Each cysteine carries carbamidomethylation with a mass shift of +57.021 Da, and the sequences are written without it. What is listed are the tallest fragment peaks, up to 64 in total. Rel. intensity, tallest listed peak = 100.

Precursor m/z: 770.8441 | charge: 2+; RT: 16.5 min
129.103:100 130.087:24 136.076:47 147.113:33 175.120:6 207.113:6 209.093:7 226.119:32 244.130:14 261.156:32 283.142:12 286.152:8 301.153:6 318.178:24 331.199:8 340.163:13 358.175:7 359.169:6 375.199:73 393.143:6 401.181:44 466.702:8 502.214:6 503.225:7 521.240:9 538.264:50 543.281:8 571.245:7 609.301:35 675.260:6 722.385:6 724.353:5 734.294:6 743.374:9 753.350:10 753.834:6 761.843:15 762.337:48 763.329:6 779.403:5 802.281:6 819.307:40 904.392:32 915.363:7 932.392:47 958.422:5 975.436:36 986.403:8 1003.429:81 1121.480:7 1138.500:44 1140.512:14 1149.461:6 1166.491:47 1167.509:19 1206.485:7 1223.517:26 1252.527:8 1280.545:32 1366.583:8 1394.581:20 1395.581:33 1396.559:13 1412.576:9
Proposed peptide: REDCNSGLAYGGNK [confident, 99%]
Formula: C61H97N21O24S; Precursor mass error: +0.0 ppm; Intensity explained: 83%; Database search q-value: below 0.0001; From protein: Tryptophan synthase beta chain-like PALP domain-containing protein (FUG_LOCUS89292, A0A4U9ET76); Location: 45-58; Precursor neutral mass: 1539.674 Da; Residues the ladder does not order: R1-E2, C4-N5
Annotation: 129.103 y1-18; 130.087 y1-17; 136.076 immonium Y; 147.113 y1; 244.130 y2-17; 261.156 y2; 286.152 b2; 301.153 y3-17; 318.178 y3; 358.175 y4-17; 375.199 y4; 401.181 b3; 466.702 b8^2; 502.214 b9^2; 521.240 y5-17; 538.264 y5; 609.301 y6; 675.260 b5; 722.385 y7; 761.843 precursor-18^2; 762.337 precursor-17^2; 779.403 y8; 802.281 b7-17; 819.307 b7; 904.392 a8; 915.363 b8-17; 932.392 b8; 975.436 a9; 986.403 b9-17; 1003.429 b9; 1138.500 a10; 1140.512 y11; 1149.461 b10-17; 1166.491 b10; 1206.485 b11-17; 1223.517 b11; 1280.545 b12; 1366.583 y13-18; 1394.581 b13; 1395.581 b13 iso1

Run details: The analysed material came from Fusarium graminearum. Stress granule-enriched fraction separated by SDS-PAGE; bands excised and trypsin digested; EASY-nLC-1000 with PepMap C18, 90 min gradient; Q Exactive, positive mode, data-dependent top-10 HCD. Experimental condition: extract: stress granule-enriched fraction. Protein digestion was performed with trypsin. Which instrument? Q Exactive.